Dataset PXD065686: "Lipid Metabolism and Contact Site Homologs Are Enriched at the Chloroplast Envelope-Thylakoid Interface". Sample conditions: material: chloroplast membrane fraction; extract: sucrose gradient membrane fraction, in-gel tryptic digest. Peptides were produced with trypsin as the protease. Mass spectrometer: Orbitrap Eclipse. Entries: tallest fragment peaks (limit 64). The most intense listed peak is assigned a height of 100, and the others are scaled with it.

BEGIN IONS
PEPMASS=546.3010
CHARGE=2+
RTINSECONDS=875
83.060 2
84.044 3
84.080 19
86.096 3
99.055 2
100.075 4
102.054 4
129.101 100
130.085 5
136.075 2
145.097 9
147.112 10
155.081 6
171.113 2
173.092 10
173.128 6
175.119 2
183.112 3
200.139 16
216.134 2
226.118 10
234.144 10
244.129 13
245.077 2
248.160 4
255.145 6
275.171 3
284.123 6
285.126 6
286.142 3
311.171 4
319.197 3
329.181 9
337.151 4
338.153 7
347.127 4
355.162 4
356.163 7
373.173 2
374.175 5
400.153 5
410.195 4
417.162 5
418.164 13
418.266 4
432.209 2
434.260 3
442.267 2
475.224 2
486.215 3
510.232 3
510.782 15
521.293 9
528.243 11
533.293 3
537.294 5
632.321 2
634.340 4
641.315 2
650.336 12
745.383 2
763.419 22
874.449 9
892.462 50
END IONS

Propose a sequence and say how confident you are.
#1 AKELESSISK [99%]

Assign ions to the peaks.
{"147.11": "y1+", "234.14": "y2+", "434.26": "y4+", "521.29": "y5+", "650.34": "y6+", "763.42": "y7+", "892.46": "y8+", "510.78": "y9++", "200.14": "b2+", "329.18": "b3+", "442.27": "b4+", "129.10": "y1-H2O+", "130.09": "y1-NH3+", "216.13": "y2-H2O+", "632.32": "y6-H2O+", "874.45": "y8-H2O+", "183.11": "b2-NH3+", "311.17": "b3-H2O+", "641.32": "b6-NH3+", "537.29": "precursor-H2O++", "84.04": "E-H2O immonium", "84.08": "K-NH3 immonium", "86.10": "L/I immonium", "102.05": "E immonium"}

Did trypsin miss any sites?
Missed after K2; count 1.

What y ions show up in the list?
y1, y2, y4, y5, y6, y7, y8 and y9.